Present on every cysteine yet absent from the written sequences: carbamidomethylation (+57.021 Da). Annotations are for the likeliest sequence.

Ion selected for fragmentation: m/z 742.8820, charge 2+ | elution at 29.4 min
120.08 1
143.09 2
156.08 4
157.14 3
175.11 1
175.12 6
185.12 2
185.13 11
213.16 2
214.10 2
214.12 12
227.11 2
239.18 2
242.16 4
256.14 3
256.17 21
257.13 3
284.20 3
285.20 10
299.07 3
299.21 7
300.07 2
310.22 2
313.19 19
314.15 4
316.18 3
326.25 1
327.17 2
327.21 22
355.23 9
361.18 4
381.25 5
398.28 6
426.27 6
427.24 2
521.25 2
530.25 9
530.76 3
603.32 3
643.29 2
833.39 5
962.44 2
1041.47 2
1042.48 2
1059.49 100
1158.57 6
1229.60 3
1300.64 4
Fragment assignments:
y3 361.18
y5 603.32
y7 833.39
y8 962.44
y9 1059.49
y9++ 530.25
y10 1158.57
y11 1229.60
y12 1300.64
b5 426.27
y9-H2O 1041.47
y9-NH3 1042.48
y9-H2O++ 521.25
a5 398.28
Putative peptide: IAAAVPETEIEGER (prob. 0.99)
PTMs: none | Error: -1.6 ppm | Matched intensity: 46% | Backbone bonds with an ion: 8 of 13 | Source protein: Aldo/keto reductase family protein (CCNA_03097, A0A0H3CCD3) | Protein's organism: Caulobacter vibrioides | Measured neutral mass: 1483.749 Da

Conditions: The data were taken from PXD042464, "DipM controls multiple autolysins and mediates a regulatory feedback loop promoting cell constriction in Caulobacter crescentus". The origin of the sample is Caulobacter vibrioides. Digested with trypsin. Instrument = Q Exactive Plus; fragmentation = HCD.